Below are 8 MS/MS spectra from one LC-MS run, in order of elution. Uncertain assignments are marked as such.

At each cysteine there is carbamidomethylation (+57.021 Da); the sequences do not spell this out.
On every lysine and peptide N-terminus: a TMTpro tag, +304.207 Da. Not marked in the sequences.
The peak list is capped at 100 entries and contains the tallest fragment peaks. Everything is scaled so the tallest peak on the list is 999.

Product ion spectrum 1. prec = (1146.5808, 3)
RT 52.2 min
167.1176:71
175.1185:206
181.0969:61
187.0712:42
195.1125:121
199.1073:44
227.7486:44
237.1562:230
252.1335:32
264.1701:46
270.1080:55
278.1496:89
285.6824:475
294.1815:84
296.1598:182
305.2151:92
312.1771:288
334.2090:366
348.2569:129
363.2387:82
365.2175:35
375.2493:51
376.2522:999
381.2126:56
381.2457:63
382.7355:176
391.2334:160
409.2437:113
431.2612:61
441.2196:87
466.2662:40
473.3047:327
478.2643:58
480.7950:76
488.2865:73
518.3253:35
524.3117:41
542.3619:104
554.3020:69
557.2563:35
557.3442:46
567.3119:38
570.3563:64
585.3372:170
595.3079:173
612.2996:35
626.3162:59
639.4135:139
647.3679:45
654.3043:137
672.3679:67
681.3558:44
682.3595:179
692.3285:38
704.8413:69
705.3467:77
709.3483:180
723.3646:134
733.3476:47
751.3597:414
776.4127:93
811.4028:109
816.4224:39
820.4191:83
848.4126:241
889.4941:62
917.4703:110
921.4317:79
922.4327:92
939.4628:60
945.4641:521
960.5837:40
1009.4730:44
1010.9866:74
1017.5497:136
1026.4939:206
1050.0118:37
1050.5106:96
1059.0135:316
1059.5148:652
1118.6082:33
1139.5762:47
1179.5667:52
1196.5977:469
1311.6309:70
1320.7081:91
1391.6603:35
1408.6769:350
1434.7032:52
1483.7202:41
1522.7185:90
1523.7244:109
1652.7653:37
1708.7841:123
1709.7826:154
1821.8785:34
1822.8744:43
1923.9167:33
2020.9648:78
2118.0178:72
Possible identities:
* APPPPPVSSGEPPTLGEN[+0.9840]PDGLSQEQLEHR (0.90)
PTMs: deamidation on N18
Chemical formula: C143[13C]7H234N38[15N]2O52
Measured neutral mass: 3436.721 Da
Residues the ladder does not order: P4-V7, S8-E11
Peaks accounted for:
376.2522	b1
1059.5148	y19++
1196.5977	y10
1408.6769	y12
473.3047	b2
312.1771	y2
175.1185	y1
1026.4939	y8
296.1598	int. PPT
682.3595	y5
595.3079	int. PPTLGE
585.3372	int. PPPPPV
391.2334	int. PPPV
1709.7826	y15
348.2569	a1
195.1125	int. PP
409.2437	int. PPTL
1523.7244	y13
811.4028	y6
542.3619	a3
1050.5106	y19-H2O++
922.4327	y7-NH3
305.2151	intact tag
1320.7081	b11
1522.7185	y29-H2O++
278.1496	int. PPT-H2O
441.2196	y3
294.1815	int. PPV
2020.9648	y18
705.3467	y12++ isotope
1010.9866	y18++
488.2865	int. PPPPV
2118.0178	y19
167.1176	int. PP-CO
1311.6309	y11
704.8413	y12++
554.3020	y4
570.3563	b3
181.0969	int. PT-H2O
939.4628	y7
478.2643	int. PPPVS
381.2126	int. PPVS
270.1080	int. PDG
1179.5667	y10-NH3
1434.7032	y27++
1139.5762	y9
199.1073	int. PT
1009.4730	y8-NH3
1822.8744	y16
187.0712	int. GE
466.2662	int. PPTLG
960.5837	b7
1652.7653	y14
557.2563	int. PVSSGE
1391.6603	y12-NH3
1923.9167	y17

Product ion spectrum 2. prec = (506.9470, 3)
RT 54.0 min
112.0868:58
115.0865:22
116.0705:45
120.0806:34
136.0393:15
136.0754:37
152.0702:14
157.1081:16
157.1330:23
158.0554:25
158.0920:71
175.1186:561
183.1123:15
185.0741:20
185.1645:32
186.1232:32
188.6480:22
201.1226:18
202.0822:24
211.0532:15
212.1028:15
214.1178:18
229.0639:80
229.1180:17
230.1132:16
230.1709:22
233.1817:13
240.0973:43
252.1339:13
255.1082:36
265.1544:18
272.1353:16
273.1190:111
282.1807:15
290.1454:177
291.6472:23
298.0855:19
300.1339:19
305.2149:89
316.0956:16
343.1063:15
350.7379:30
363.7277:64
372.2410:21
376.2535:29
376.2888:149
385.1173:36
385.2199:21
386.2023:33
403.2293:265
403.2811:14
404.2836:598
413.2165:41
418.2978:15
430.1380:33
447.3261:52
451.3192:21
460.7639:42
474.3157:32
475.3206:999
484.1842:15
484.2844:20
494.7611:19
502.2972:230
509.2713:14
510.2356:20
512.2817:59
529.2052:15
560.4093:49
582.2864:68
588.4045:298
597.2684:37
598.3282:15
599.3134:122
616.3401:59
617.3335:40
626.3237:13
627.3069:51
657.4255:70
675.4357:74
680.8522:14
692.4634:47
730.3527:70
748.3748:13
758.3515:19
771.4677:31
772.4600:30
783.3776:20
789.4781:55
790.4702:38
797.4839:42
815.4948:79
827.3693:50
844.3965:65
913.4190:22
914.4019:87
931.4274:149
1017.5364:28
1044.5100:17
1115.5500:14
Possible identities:
* VALSNMN[-17.0265]VIDR (0.75)
Measured neutral mass: 1517.819 Da
Peaks accounted for:
475.3206	b2
404.2836	b1
175.1186	y1
588.4045	b3
403.2293	y3
502.2972	y4
290.1454	y2
376.2888	a1
931.4274	y8
599.3134	y5
273.1190	y2-NH3
305.2149	intact tag
914.4019	y8-NH3
229.0639	int. MN[-17.0265]
675.4357	b4
158.0920	y1-NH3
657.4255	b4-H2O
730.3527	y6
582.2864	y5-NH3
844.3965	y7
112.0868	immonium R-NH3
789.4781	b5
447.3261	a2
827.3693	y7-NH3
560.4093	a3
430.1380	int. SNMN[-17.0265]
386.2023	y3-NH3
771.4677	b5-H2O
1017.5364	b7
202.0822	int. SN
291.6472	y5-NH3++
913.4190	y8-H2O
385.2199	y3-H2O
484.2844	y4-H2O
201.1226	int. LS
1044.5100	y9
229.1180	int. ID
157.1081	y1-H2O
272.1353	y2-H2O
183.1123	int. LS-H2O
343.1063	int. NMN[-17.0265]
1115.5500	y10

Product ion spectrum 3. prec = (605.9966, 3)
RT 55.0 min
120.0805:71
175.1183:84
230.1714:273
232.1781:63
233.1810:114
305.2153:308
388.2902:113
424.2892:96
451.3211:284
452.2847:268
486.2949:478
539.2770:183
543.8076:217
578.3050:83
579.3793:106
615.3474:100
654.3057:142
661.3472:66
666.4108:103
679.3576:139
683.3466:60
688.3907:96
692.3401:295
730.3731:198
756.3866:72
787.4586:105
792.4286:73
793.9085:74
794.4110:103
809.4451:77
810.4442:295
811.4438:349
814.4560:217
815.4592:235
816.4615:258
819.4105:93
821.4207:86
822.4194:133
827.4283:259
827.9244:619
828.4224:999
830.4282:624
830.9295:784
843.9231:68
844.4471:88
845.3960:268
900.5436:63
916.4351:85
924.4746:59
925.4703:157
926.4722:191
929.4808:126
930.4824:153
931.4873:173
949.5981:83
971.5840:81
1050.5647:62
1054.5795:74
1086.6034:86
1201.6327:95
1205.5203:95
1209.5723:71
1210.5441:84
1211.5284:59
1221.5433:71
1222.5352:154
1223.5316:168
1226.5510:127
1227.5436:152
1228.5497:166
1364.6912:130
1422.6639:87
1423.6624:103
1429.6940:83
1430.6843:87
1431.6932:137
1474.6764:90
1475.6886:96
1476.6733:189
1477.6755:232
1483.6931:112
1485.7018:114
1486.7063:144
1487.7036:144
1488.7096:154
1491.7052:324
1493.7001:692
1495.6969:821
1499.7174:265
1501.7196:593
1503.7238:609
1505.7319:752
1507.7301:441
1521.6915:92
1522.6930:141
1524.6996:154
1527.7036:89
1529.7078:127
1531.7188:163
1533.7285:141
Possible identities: not identified
Measured neutral mass: 1814.968 Da

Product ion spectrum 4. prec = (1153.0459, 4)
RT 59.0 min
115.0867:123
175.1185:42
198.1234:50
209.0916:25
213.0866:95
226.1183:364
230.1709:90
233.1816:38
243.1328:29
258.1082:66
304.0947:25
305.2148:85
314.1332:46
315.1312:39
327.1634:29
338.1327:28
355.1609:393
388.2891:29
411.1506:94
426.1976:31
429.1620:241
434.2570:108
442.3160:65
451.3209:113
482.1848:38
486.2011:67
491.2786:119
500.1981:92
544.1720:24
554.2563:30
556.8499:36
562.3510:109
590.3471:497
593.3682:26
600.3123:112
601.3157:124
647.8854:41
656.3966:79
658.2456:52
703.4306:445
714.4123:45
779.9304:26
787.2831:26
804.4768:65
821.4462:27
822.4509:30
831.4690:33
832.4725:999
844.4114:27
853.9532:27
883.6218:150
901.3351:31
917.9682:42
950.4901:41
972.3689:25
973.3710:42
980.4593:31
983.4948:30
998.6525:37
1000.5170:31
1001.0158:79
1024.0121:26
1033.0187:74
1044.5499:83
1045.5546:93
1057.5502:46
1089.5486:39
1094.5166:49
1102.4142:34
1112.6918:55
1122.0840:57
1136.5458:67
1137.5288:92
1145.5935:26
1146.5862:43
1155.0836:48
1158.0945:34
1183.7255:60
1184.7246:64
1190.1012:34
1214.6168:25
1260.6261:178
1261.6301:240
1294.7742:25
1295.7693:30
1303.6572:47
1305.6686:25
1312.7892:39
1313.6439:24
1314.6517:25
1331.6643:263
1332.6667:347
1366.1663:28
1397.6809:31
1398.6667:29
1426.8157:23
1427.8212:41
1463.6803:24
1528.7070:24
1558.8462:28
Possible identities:
* EGVIEPDTDAPQEMGDENAEITEEM[+15.9949]MDQ[+0.9840]ANDKK (0.70)
Measured neutral mass: 4608.154 Da
Peaks accounted for:
832.4725	b5
590.3471	b3
703.4306	b4
355.1609	int. PQE
226.1183	int. PQ
1332.6667	b10 isotope
1331.6643	b10
429.1620	int. PDTD
1261.6301	b9 isotope
1260.6261	b9
883.6218	y2
491.2786	b2
451.3209	y1
562.3510	a3
434.2570	b1
213.0866	int. PD
1045.5546	b7 isotope
500.1981	int. PDTDA
305.2148	intact tag
1044.5499	b7
1033.0187	y12++
486.2011	int. PQEM
258.1082	int. QE
442.3160	y2++
804.4768	a5
1184.7246	y5 isotope
1183.7255	y5
1112.6918	y4
658.2456	int. PQEMGD
198.1234	int. PQ-CO
1057.5502	y13-CH4SO++
314.1332	int. PDT
714.4123	y7++
917.9682	y10++
647.8854	y6-H2O++
315.1312	int. ENA
1312.7892	y6
1089.5486	y13++
998.6525	y3
556.8499	y4++
426.1976	int. APQE
1295.7693	y6-H2O isotope
243.1328	int. IE
1558.8462	y8
1024.0121	y12-H2O++
779.9304	y8++
1145.5935	b8
1314.6517	b10-H2O isotope
304.0947	int. MGD
1294.7742	y6-H2O
1313.6439	b10-H2O

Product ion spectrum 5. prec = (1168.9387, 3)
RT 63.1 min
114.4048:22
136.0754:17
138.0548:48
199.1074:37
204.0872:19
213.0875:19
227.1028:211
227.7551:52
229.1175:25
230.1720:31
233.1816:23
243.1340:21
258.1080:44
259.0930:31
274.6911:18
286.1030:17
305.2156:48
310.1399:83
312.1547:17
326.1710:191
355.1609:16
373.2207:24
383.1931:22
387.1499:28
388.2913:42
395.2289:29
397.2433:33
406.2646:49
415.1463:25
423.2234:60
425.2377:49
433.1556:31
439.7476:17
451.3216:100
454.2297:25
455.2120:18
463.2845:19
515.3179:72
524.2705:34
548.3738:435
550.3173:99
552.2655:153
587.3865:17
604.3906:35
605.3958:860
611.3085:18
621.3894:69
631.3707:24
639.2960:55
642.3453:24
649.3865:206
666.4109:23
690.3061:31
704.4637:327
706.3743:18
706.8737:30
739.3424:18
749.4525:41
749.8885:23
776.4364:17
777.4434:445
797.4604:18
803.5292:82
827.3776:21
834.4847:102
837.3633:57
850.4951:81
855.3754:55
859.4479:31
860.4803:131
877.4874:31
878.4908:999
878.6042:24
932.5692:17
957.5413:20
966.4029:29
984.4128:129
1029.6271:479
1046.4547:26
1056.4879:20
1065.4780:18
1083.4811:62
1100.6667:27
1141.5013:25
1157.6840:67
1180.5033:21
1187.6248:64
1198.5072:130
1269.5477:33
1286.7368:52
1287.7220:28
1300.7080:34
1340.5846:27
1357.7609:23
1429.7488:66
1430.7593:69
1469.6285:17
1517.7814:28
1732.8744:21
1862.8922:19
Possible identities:
* TGSVQTPPDLESSEEVDAAEGAPEVVGPK as its M+1 isotope (0.99)
PTMs: only the fixed ones
Chemical formula: C138[13C]14H245N33[15N]4O56
Measured neutral mass: 3503.794 Da (M+1 peak)
Residues the ladder does not order: P7-D9, S12-E14, E15-A18
Peaks accounted for:
878.4908	b6
605.3958	y3
1029.6271	y7
777.4434	b5
548.3738	y2
704.4637	y4
227.1028	int. PE
649.3865	b4
326.1710	int. PDL
552.2655	int. PPDLE
860.4803	b6-H2O
451.3216	y1
550.3173	b3
310.1399	int. PPD
803.5292	y5
850.4951	a6
515.3179	y7++
1430.7593	b11 isotope
621.3894	a4
1157.6840	y9
1429.7488	b11
1187.6248	b9
423.2234	int. PPDL
639.2960	int. PPDLES
1286.7368	y10
425.2377	int. PEVV
406.2646	b1
305.2156	intact tag
258.1080	int. DAA
749.4525	a5
199.1074	int. TP
1300.7080	b10
259.0930	int. EE
433.1556	int. ESSE
387.1499	int. DAAE
1100.6667	y8
229.1175	int. DL
631.3707	b4-H2O
1357.7609	y11
1732.8744	b14
243.1340	int. LE
957.5413	b7-H2O
463.2845	b2
213.0875	int. PD
274.6911	y2++
455.2120	int. PDLE
587.3865	y3-H2O
932.5692	y6
355.1609	int. EGAP

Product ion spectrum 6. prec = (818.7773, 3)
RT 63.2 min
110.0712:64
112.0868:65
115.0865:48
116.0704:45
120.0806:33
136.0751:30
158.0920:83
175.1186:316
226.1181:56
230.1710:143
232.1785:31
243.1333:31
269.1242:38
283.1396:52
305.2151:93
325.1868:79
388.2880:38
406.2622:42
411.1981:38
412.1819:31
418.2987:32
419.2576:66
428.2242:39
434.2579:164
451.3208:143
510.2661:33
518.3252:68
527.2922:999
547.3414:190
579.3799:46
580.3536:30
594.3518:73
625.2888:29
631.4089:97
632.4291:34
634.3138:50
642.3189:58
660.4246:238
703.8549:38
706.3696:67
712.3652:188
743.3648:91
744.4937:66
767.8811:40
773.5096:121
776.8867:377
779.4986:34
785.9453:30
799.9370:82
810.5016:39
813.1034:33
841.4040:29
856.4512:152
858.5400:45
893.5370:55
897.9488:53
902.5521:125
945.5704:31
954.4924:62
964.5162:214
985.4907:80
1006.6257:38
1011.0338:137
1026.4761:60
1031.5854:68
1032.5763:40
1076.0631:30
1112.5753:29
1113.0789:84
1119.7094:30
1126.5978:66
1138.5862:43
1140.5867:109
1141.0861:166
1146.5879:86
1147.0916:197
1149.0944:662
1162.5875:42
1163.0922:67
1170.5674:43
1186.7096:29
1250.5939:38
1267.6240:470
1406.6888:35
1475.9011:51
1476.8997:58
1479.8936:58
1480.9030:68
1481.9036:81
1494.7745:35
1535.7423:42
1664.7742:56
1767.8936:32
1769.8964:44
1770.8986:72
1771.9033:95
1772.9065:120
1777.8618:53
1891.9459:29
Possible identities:
* EIIIEERPGQELTDVN[-17.0265]GVR (0.70)
Measured neutral mass: 2453.310 Da
Peaks accounted for:
527.2922	y5
1267.6240	y12
776.8867	y14++
175.1186	y1
660.4246	b3
964.5162	b14++
547.3414	b2
712.3652	y13++
434.2579	b1
856.4512	y8
1011.0338	y18++
902.5521	b5
773.5096	b4
305.2151	intact tag
743.3648	y7
158.0920	y1-NH3
799.9370	b11++
985.4907	y9
594.3518	b7++
1031.5854	b6
112.0868	immonium R-NH3
954.4924	y17++
642.3189	y6
1664.7742	y15-NH3
1777.8618	y16-NH3
897.9488	y16++
283.1396	int. PGQ
634.3138	y12++
1170.5674	y11
1535.7423	y14-NH3
406.2622	a1
767.8811	y14-H2O++
428.2242	y4
411.1981	y4-NH3
703.8549	y13-NH3++
1250.5939	y12-NH3
1406.6888	y13-NH3
632.4291	a3
510.2661	y5-NH3
813.1034	p-NH3+++
243.1333	int. IE
412.1819	int. PGQE
841.4040	y15++
625.2888	y6-NH3

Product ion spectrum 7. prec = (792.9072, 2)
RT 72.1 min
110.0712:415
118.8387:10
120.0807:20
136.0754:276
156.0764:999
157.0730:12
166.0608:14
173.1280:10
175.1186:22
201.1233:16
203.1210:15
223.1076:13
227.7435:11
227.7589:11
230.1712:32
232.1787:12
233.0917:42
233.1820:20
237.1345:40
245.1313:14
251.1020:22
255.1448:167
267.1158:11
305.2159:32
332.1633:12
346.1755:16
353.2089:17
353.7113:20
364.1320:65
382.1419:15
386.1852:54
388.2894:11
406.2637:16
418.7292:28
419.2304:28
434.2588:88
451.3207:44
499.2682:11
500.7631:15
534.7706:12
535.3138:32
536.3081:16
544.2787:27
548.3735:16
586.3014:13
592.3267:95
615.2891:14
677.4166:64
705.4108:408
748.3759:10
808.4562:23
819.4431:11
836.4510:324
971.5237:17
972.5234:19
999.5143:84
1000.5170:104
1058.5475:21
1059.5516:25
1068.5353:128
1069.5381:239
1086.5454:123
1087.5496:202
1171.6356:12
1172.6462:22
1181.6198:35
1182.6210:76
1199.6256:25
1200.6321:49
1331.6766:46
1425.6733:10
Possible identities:
* ETGLMYSIMVH (0.99)
PTMs: only the fixed ones
Chemical formula: C64[13C]7H114N14[15N]2O20S2
Measured neutral mass: 1583.800 Da
Cleavage: one end was not made by the enzyme
Residues the ladder does not order: T2-G3
Peaks accounted for:
156.0764	y1
110.0712	immonium H
705.4108	b4
836.4510	b5
136.0754	immonium Y
255.1448	y2
1068.5353	b7-H2O
1086.5454	b7
1000.5170	b6 isotope
592.3267	b3
434.2588	b1
999.5143	b6
364.1320	int. MYS-H2O
677.4166	a4
386.1852	y3
233.0917	int. YS-H2O
237.1345	y2-H2O
1181.6198	b8-H2O
305.2159	intact tag
1059.5516	a7 isotope
1199.6256	b8
808.4562	a5
251.1020	int. YS
1058.5475	a7
972.5234	a6 isotope
971.5237	a6
201.1233	int. SI
406.2637	a1
382.1419	int. MYS
245.1313	int. LM
586.3014	y5
223.1076	int. YS-CO
1171.6356	a8
332.1633	int. SIM
499.2682	y4
173.1280	int. SI-CO

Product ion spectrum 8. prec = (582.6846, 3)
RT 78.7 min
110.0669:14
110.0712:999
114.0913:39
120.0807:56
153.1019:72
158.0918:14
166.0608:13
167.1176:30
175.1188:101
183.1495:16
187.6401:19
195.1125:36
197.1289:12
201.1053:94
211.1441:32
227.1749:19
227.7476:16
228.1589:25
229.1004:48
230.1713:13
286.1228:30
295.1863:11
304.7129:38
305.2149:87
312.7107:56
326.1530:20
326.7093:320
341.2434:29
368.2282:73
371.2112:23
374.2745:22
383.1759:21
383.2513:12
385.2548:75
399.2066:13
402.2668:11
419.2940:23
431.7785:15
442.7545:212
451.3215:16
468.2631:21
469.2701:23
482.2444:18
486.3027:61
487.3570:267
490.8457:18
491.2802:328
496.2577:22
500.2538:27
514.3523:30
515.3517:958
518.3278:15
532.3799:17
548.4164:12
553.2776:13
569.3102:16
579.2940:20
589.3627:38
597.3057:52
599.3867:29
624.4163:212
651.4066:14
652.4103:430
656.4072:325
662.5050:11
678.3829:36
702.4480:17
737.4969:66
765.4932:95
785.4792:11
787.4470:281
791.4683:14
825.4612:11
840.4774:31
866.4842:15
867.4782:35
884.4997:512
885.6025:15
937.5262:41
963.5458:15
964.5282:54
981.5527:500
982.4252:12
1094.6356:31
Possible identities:
* PIHLPPMGLTPLR (0.99)
PTMs: only the fixed ones
Chemical formula: C75[13C]7H137N19[15N]2O18S
Measured neutral mass: 1745.032 Da
Residues the ladder does not order: P11-L12
Peaks accounted for:
110.0712	immonium H
515.3517	b2
884.4997	y8
981.5527	y9
652.4103	b3
491.2802	y9++
656.4072	y6
326.7093	b3++
787.4470	y7
487.3570	a2
624.4163	a3
442.7545	y8++
175.1188	y1
765.4932	b4
201.1053	int. PM-CO
305.2149	intact tag
385.2548	y3
368.2282	y3-NH3
737.4969	a4
486.3027	y4
964.5282	y9-NH3
597.3057	int. PPMGLT
229.1004	int. PM
195.1125	int. PP
867.4782	y8-NH3
211.1441	int. LP
1094.6356	y10
286.1228	int. PMG
167.1176	int. PP-CO
599.3867	y5
500.2538	int. PMGLT
496.2577	int. PPMGL
374.2745	a1
383.1759	int. PPMG
326.1530	int. PPM
183.1495	int. LP-CO
431.7785	b5++
963.5458	y9-H2O
866.4842	y8-H2O
158.0918	y1-NH3
399.2066	int. PMGL
383.2513	b4++
402.2668	b1

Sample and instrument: Sample origin: Homo sapiens. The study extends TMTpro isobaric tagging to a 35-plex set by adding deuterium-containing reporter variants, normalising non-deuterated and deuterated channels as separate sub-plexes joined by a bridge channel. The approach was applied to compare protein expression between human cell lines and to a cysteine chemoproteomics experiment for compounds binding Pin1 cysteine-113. Conditions of this sample: material: cells. The protein sample was treated with trypsin for digestion. Fragmentation technique: HCD.